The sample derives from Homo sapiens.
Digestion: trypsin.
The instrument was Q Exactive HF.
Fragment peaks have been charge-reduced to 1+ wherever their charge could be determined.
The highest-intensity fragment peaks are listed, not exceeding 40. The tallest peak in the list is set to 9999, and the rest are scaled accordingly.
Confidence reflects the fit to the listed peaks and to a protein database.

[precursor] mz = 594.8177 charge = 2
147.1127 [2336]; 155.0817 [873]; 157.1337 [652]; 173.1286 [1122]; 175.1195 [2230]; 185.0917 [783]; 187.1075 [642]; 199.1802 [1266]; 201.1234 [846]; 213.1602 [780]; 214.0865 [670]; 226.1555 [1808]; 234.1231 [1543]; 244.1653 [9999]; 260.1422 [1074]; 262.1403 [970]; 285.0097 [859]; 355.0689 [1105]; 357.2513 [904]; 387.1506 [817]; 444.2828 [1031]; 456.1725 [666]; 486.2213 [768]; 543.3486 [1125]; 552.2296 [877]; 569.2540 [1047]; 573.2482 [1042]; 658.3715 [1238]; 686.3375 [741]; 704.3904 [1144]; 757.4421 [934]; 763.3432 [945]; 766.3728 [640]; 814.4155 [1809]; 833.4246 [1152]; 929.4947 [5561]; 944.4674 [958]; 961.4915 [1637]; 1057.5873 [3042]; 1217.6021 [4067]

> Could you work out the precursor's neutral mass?
Evaluating 2 × (m/z − 1.00728) gives 1187.621 Da.

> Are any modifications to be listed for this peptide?
No, none.

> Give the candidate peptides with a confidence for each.
1. MKGDVDVSLPK - 99%

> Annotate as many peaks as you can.
147.1127 (y1), 173.1286 (internal SL-CO), 187.1075 (internal VS), 201.1234 (internal SL), 226.1555 (y2-H2O), 244.1653 (y2), 260.1422 (b2), 357.2513 (y3), 387.1506 (internal GDVD), 444.2828 (y4), 543.3486 (y5), 658.3715 (y6), 757.4421 (y7), 929.4947 (y9), 1057.5873 (y10)

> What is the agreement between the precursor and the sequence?
The m/z calculates to 594.8183, so the error is -1.0 ppm.